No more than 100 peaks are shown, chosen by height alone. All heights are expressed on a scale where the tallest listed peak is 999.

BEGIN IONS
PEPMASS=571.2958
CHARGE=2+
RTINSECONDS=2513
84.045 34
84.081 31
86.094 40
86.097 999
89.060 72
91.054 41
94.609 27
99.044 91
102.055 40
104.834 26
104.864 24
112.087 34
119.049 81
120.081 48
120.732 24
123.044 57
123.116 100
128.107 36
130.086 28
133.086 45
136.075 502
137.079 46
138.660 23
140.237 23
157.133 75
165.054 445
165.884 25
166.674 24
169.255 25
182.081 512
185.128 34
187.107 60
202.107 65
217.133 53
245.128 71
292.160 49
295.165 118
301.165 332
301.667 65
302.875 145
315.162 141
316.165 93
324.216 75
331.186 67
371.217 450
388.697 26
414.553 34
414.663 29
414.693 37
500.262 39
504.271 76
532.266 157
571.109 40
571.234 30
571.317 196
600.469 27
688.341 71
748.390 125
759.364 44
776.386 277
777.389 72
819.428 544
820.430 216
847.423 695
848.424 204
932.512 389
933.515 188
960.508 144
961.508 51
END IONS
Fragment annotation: 182.081 = y1, 295.165 = y2, 532.266 = b3, 315.162 = b4(2+), 776.386 = b5, 388.697 = b5(2+), 847.423 = b6, 960.508 = b7, 759.364 = b5-17, 504.271 = a3, 748.390 = a5, 819.428 = a6, 932.512 = a7, 157.133 = int(AL-28), 185.128 = int(AL), 217.133 = int(PF-28), 245.128 = int(PF), 316.165 = int(PFA), 86.097 = Imm-L/I, 112.087 = Imm-R-17, 120.081 = Imm-F, 136.075 = Imm-Y, 137.079 = Imm-Y M+1, 777.389 = b5 M+1, 820.430 = a6 M+1, 848.424 = b6 M+1, 933.515 = a7 M+1, 961.508 = b7 M+1
Possible sequences:
#1 [Delta:H(2)C(2)]-RYWPFALY (confidence 0.75)
Observed mass: 1140.577 Da

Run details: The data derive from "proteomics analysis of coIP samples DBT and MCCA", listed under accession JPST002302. Taxonomy: Mus musculus. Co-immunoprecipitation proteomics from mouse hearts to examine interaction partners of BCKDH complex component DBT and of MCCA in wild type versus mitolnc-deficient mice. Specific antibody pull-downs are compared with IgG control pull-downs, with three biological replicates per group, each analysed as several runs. Sample conditions: treatment: anti-MCCA antibody pull-down. Digestion enzyme: trypsin. Instrument: Q Exactive; fragmentation: HCD.